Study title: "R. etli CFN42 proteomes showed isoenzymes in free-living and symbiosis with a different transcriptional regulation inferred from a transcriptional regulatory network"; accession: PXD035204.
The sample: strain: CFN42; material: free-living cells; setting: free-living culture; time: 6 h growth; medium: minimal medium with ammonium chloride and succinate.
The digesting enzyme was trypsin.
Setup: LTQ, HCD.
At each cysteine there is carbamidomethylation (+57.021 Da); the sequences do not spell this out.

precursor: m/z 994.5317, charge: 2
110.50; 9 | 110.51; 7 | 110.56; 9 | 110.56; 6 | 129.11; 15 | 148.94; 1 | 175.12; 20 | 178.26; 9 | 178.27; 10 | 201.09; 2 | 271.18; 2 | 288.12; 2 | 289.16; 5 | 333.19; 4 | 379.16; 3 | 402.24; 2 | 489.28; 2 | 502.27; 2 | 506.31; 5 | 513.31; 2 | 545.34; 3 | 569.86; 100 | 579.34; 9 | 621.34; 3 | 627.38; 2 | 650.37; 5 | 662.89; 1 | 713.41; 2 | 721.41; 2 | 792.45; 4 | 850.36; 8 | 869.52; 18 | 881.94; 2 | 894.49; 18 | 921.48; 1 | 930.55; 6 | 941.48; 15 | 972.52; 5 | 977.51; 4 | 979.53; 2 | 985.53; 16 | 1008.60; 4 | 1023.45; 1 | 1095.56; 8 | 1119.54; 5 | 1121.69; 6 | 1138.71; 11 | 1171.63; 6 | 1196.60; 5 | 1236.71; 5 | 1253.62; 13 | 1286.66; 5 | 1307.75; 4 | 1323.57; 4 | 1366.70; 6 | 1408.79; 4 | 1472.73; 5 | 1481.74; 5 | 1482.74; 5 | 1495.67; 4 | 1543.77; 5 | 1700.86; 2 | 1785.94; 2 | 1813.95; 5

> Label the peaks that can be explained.
175.12 y(1) +R; 545.34 y(5); 869.52 y(8) +PQV; 513.31 y(9)²⁺ +R; 1138.71 y(10) +I; 569.86 y(10)²⁺; 627.38 y(11)²⁺ +D; 662.89 y(12)²⁺ +A; 713.41 y(13)²⁺ +T; 894.49 y(16)²⁺ +SFQ; 201.09 b(2) +AE; 288.12 b(3) +S; 850.36 b(8); 1119.54 b(10) +IR; 1700.86 b(16); 1813.95 b(17) +I; 271.18 y(2)-NH3; 1008.60 y(9)-NH3; 1121.69 y(10)-NH3; 1236.71 y(11)-NH3; 1307.75 y(12)-NH3; 1408.79 y(13)-NH3; 1785.94 a(17); 985.53 p-H2O²⁺

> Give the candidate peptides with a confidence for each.
#1 AESFQTADIRPQVSGIIR | 99%

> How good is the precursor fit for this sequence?
m/z calculated: 994.5316. Resulting error: +0.1 ppm.